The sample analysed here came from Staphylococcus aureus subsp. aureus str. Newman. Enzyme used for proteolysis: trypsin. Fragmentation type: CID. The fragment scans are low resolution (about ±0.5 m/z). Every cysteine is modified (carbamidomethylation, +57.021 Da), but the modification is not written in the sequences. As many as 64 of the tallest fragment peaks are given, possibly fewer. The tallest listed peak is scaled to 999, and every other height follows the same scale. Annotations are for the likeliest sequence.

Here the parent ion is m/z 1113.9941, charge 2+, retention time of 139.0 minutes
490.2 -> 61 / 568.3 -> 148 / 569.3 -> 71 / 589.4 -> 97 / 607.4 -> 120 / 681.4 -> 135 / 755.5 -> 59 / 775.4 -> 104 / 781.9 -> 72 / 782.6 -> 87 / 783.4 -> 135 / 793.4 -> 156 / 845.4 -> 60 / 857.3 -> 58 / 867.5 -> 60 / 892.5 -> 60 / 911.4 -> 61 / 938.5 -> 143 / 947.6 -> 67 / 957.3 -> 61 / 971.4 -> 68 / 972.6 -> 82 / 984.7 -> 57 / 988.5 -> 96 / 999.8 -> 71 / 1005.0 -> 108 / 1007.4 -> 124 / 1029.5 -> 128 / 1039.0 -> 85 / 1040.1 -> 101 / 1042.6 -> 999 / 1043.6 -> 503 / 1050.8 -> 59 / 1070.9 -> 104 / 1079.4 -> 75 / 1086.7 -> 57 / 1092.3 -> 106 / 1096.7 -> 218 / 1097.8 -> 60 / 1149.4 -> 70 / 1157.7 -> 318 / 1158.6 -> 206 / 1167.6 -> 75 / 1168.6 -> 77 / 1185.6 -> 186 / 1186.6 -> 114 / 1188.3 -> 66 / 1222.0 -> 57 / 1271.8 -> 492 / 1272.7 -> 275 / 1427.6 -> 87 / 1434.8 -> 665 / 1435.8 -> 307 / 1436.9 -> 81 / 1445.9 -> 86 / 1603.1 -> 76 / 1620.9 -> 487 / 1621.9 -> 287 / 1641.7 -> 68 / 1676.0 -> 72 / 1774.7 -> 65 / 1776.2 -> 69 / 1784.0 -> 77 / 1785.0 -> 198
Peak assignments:
568.3  y4
681.4  y5
782.6  y6
1042.6  y8
1157.7  y9
1271.8  y10
1434.8  y11
1620.9  y12
1784.0  y13
892.5  y13++
607.4  b6
793.4  b7
1185.6  b10
1774.7  b15
589.4  b6-H2O
775.4  b7-H2O
938.5  b8-H2O
1167.6  b10-H2O
1168.6  b10-NH3
1427.6  b12-H2O
1641.7  b14-H2O
569.3  y4 isotope
1043.6  y8 isotope
1158.6  y9 isotope
1186.6  b10 isotope
1272.7  y10 isotope
1435.8  y11 isotope
1621.9  y12 isotope
Plausible peptides:
  VDAGTYWYNDPYTLDFMR: 99%
PTMs: none
Elemental formula: C103H139N23O31S
Theoretical neutral mass: 2225.9728 Da
Explained intensity: 68%
Cleavages seen: 10 of 17
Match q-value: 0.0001
Source protein: Iron compound ABC transporter, iron compound-binding protein (NWMN_2185, A0A0H3KA04)
Residues whose order the peaks leave open: V1-T5, P11-Y12, F16-R18